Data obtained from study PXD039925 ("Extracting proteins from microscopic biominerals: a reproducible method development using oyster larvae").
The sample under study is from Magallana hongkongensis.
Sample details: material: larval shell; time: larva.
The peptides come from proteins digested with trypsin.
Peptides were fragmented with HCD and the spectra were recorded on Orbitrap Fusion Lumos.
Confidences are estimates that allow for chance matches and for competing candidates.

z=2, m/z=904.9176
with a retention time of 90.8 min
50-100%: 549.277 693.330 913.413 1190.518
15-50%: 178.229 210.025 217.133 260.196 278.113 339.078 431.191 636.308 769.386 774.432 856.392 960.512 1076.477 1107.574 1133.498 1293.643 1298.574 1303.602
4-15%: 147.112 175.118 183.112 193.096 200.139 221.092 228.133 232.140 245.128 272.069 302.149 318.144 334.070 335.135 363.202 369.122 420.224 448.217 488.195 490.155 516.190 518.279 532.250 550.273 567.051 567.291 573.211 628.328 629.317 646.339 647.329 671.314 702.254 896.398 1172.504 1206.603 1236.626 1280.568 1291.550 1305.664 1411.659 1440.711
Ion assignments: {"y1": 147.112, "y2": 260.196, "y4": 518.279, "y5": 646.339, "y6": 774.432, "y7": 960.512, "y8": 1107.574, "y9": 1236.626, "y10": 1293.643, "y10^2+": 647.329, "y11": 1440.711, "y12^2+": 769.386, "b2": 272.069, "b3": 369.122, "b4": 516.190, "b5": 573.211, "b6": 702.254, "b10": 1291.550, "y5-H2O": 628.328, "y5-NH3": 629.317, "a4": 488.195, "parent-NH3^2+": 896.398, "internal-PFG": 302.149, "internal-PFGE": 431.191}
Candidate sequences:
- (pyro)-QC(cam)PFGEFWKQEELK: 99%
Modifications: cyclisation to pyroglutamate on the N-terminus and carbamidomethylation on C2
Molecular formula: C84H117N19O24S
Precursor mass error: -1.8 ppm
Explained intensity: 28%
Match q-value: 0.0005
Observed mass: 1807.821 Da
Residues whose order the peaks leave open: Q1-C2